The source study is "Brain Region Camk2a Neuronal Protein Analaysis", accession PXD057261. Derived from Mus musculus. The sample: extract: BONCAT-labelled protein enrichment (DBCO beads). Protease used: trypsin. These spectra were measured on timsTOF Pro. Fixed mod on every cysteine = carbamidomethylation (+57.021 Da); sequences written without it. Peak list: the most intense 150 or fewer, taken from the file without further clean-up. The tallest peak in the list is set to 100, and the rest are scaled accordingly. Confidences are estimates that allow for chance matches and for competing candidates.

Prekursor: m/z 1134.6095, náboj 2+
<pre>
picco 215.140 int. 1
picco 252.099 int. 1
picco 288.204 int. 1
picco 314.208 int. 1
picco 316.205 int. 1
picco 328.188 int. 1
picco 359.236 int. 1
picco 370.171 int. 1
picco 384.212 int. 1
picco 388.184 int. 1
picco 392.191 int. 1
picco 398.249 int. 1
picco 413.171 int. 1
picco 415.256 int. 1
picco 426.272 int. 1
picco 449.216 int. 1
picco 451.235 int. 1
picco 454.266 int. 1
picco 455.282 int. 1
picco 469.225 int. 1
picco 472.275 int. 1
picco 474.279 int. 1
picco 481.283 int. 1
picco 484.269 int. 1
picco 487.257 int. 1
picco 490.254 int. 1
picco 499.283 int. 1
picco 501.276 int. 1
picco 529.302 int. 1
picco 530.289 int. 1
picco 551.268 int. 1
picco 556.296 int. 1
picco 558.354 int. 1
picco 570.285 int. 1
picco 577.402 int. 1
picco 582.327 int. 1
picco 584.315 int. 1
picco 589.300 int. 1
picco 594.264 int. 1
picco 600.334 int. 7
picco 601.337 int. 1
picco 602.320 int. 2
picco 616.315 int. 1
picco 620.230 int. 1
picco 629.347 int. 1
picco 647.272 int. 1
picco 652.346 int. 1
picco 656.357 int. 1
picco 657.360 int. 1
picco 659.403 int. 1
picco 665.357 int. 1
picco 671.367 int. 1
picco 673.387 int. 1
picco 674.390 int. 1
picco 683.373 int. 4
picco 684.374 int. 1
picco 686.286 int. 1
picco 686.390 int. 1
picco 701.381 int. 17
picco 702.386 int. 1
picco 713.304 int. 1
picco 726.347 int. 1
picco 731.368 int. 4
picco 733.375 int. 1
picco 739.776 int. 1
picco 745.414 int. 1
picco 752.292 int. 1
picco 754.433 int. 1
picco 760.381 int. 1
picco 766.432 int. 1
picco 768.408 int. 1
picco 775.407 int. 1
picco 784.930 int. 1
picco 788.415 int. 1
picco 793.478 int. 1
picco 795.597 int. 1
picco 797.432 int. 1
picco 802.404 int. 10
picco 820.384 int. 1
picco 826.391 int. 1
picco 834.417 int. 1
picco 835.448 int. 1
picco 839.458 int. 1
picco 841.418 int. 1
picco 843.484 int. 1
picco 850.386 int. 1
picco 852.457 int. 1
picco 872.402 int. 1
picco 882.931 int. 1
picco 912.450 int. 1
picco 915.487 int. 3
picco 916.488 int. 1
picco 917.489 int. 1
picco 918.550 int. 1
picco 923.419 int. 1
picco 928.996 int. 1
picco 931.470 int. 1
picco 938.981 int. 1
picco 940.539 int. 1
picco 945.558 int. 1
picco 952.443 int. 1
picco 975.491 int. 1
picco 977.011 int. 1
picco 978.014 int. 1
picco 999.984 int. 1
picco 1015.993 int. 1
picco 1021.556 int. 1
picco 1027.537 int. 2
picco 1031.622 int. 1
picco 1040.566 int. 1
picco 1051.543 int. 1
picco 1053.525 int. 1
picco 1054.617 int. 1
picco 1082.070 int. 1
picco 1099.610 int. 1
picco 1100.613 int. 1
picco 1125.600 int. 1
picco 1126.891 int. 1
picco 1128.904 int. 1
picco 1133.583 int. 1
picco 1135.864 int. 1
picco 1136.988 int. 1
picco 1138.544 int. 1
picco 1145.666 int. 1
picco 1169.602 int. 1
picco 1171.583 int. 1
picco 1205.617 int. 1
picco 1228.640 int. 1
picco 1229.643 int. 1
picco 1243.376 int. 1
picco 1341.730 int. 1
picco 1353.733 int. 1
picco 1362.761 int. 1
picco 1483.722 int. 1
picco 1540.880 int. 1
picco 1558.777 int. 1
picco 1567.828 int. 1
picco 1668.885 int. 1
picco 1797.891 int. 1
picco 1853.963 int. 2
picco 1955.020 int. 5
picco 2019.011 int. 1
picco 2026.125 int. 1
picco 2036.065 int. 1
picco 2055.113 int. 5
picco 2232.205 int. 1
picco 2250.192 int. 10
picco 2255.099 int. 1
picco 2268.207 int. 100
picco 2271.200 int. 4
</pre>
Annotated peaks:
  215.14 b2
  288.20 y2
  314.21 b3
  359.24 y3
  415.26 b4
  454.27 b5-H2O
  469.23 internal-PELE
  472.28 b5
  529.30 b6
  582.33 b7-H2O
  584.32 y5-H2O
  600.33 b7
  601.34 b7 iso1
  602.32 y5
  671.37 y12++
  673.39 a8
  674.39 a8 iso1
  683.37 b8-H2O
  684.37 b8-H2O iso1
  701.38 b8
  702.39 b8 iso1
  731.37 y6
  775.41 y14-H2O++
  802.40 y7
  915.49 y8
  916.49 y8 iso1
  1027.54 y20++
  1040.57 b11
  1099.61 y10
  1100.61 y10 iso1
  1125.60 prec-H2O++
  1169.60 b12
  1228.64 y11
  1229.64 y11 iso1
  1341.73 y12
  1353.73 b14
  1567.83 y14
  1668.89 y15
  1853.96 y18
  1955.02 y19
  2036.07 y20-H2O
  2268.21 prec
Putative peptide: TLVTGGATPELEALIAEENALR (highly likely)
Theoretical neutral mass: 2267.2009 Da
Cleavages seen: 16 of 21
From protein: Calcium-activated potassium channel subunit alpha-1 (Kcnma1, Q08460)
Taxon: Mus musculus
Neutral mass: 2267.204 Da